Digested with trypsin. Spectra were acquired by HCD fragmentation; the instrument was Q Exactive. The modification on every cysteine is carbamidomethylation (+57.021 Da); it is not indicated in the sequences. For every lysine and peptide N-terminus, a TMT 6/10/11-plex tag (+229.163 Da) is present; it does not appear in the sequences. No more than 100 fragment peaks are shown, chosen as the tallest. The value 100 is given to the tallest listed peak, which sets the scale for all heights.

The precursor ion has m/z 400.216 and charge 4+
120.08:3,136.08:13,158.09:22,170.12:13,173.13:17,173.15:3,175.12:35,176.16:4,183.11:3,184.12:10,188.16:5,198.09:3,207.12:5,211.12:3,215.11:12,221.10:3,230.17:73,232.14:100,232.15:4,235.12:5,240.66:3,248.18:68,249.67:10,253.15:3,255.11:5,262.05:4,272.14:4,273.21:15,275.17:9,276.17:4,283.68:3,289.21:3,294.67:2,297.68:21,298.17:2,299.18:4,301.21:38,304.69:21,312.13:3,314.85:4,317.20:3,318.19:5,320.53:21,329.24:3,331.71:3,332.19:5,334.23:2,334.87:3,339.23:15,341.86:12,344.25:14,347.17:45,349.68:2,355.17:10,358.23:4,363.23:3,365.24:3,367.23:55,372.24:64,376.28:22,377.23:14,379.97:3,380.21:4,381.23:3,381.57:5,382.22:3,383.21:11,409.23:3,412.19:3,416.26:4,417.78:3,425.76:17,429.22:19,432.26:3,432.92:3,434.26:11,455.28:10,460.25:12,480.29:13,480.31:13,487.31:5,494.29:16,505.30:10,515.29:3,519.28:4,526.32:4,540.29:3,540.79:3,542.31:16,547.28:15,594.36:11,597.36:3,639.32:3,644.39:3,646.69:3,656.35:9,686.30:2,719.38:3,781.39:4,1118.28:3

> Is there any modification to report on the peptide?
Yes, the peptide has oxidation on M3.

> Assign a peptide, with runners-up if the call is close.
AAM[Oxidation]AARPHSIDGR - firm, 99%

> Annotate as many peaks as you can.
175.12 y1+; 232.14 y2+; 347.17 y3+; 460.25 y4+; 547.28 y5+; 781.39 y7+; 540.29 y10++; 301.21 b1+; 372.24 b2+; 519.28 b3+; 409.23 b6++; 158.09 y1-NH3+; 215.11 y2-NH3+; 455.28 b3-CH4SO+; 526.32 b4-CH4SO+; 597.36 b5-CH4SO+; 273.21 a1+; 344.25 a2+; 299.18 AAR internal; 230.17 intact tag; 540.79 y10++ 13C

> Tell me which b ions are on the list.
b1, b2, b3 and b6.

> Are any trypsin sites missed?
It has none.